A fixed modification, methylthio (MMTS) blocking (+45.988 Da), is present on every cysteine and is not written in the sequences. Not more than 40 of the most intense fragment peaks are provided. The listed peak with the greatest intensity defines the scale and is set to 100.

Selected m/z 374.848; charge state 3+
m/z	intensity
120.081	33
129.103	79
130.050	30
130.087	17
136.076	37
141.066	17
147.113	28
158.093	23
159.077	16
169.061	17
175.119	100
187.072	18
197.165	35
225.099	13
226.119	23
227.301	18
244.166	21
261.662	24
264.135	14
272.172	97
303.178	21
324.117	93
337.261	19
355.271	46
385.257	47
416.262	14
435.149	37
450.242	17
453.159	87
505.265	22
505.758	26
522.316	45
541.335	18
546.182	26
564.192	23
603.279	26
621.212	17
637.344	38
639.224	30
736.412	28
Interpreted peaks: y_1 (175.12), y_2 (324.12), y_3 (453.16), y_5 (639.22), b_3 (355.27), b_5 (541.34), y_1-NH3 (158.09), y_3-H2O (435.15), y_4-H2O (564.19), y_5-H2O (621.21), b_3-H2O (337.26)
Peptide call: KLLEGEECR, 99%
Calculated monoisotopic mass: 1121.5209 Da; Backbone bonds with an ion: 6 of 8; Measured neutral mass: 1121.522 Da; Stretches of unproven order: K1-L3

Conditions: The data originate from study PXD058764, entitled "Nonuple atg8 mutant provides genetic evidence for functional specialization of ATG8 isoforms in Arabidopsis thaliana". Sample from Arabidopsis thaliana. Experimental condition: strain: Col-0; material: seedlings, 7-day-old; extract: streptavidin pull-down of biotinylated proteins, on-bead trypsin digest. The proteins underwent trypsin digestion. Spectra from Orbitrap Exploris 480, fragmentation method HCD.